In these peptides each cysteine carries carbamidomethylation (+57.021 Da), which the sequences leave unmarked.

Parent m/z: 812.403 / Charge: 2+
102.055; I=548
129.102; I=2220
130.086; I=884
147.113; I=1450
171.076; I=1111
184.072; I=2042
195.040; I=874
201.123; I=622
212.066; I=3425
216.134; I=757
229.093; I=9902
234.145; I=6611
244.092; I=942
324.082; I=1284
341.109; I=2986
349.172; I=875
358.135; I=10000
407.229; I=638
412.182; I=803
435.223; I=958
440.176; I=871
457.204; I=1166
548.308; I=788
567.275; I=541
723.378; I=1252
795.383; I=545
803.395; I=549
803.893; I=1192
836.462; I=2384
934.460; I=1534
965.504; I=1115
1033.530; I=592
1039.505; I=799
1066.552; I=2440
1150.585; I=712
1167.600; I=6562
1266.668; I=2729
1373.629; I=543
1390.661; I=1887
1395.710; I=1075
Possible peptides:
* NNEVTTEIRFADSK (99%)
Calculated mass: 1622.7900 Da | Share of listed intensity explained: 84% | Backbone bonds with an ion: 11 of 13 | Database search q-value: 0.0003 | Taxon: Mus musculus | Measured neutral mass: 1622.791 Da | Cleavage: one end was not made by the enzyme
Identified fragments: [(102.055, "Imm-E"), (129.102, "y1-H2O"), (130.086, "y1-NH3"), (147.113, "y1"), (201.123, "int(VT)"), (212.066, "b2-NH3"), (216.134, "y2-H2O"), (229.093, "b2"), (234.145, "y2"), (244.092, "int(NE)"), (341.109, "b3-NH3"), (349.172, "y3"), (358.135, "b3"), (440.176, "b4-NH3"), (457.204, "b4"), (567.275, "y5"), (723.378, "y6"), (803.395, "parent-H2O^2"), (803.893, "parent-NH3^2"), (836.462, "y7"), (965.504, "y8"), (1066.552, "y9"), (1167.600, "y10"), (1266.668, "y11"), (1373.629, "b12-NH3"), (1390.661, "b12"), (1395.710, "y12")]

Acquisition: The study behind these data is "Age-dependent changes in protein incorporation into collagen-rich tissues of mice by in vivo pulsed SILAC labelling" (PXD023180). In terms of species, the sample is from Mus musculus. Sample details: treatment: pulsed SILAC heavy lysine diet. Digestion was done with trypsin. The fragments were produced by HCD.